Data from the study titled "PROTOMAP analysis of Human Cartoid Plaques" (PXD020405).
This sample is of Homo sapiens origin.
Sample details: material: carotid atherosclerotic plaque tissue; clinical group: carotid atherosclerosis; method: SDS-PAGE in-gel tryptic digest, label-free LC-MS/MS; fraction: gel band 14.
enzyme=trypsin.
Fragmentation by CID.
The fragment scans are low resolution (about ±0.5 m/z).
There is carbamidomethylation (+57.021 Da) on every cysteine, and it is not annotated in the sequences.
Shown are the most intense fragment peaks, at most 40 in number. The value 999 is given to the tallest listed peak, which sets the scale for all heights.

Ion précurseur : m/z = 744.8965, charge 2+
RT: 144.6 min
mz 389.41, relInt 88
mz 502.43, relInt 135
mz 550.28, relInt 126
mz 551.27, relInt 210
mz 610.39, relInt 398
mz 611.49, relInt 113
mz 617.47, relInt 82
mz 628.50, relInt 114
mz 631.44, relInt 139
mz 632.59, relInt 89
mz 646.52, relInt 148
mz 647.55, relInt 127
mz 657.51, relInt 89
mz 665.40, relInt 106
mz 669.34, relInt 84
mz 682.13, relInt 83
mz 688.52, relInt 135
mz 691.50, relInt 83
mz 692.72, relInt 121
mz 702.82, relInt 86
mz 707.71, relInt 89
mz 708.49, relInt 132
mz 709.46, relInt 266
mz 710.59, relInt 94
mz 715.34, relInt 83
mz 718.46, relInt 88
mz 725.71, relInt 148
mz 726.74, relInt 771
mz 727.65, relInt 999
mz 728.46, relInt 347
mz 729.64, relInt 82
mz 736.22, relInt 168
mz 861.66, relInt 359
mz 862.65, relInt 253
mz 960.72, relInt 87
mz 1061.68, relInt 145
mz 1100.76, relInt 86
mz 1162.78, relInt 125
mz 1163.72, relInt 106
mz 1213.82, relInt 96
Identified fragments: 389.41 y3; 502.43 y4; 631.44 y5; 861.66 y7; 960.72 y8; 1061.68 y9; 1162.78 y10; 617.47 y11++; 628.50 b6; 1100.76 b10; 1213.82 b11; 610.39 b6-H2O; 736.22 precursor-H2O++; 862.65 y7 iso1; 1163.72 y10 iso1
Likeliest peptide: [+27.9949]-NLATTVTEEILEK (80%); or none of these (20%)
Neutral mass: 1487.778 Da